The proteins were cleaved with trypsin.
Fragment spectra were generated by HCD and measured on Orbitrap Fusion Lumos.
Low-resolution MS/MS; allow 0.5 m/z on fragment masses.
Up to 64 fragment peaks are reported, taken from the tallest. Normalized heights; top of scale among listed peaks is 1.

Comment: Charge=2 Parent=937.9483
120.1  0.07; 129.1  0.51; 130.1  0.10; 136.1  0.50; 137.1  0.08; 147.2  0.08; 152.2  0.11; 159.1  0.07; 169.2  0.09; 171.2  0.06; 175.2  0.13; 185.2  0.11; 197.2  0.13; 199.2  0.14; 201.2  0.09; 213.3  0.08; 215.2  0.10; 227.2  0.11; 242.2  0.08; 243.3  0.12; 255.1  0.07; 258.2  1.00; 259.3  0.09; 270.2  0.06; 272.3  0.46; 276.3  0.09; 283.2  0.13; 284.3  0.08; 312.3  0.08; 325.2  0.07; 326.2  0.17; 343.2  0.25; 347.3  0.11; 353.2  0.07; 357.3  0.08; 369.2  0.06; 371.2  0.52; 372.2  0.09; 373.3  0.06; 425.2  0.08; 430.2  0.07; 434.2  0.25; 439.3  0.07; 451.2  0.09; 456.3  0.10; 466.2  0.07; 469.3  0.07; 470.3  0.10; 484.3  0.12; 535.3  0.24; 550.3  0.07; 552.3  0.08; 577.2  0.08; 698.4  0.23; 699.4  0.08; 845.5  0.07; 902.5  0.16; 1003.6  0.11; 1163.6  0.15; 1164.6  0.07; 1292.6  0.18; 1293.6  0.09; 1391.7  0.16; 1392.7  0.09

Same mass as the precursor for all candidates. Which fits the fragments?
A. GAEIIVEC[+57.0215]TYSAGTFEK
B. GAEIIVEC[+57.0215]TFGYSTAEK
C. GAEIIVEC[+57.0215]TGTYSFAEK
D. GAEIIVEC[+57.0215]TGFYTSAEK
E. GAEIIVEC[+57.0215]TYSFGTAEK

Answer: D

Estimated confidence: 99%
Annotated peaks:
- y1 +K, 147.2
- y2 +E, 276.3
- y3 +A, 347.3
- y4 +S, 434.2
- y5 +T, 535.3
- y6 +Y, 698.4
- y7 +F, 845.5
- y8 +G, 902.5
- y9 +T, 1003.6
- y10 +C[+57.0215], 1163.6
- y11 +E, 1292.6
- y12 +V, 1391.7
- b2 +GA, 129.1
- b3 +E, 258.2
- b4 +I, 371.2
- b5 +I, 484.3
- b4-H2O, 353.2
- b5-H2O, 466.2
- a4, 343.2
- a5, 456.3
- imm(F), 120.1
- imm(Y), 136.1
- b4 13C, 372.2
- y6 13C, 699.4
- y10 13C, 1164.6
- y11 13C, 1293.6
- y12 13C, 1392.7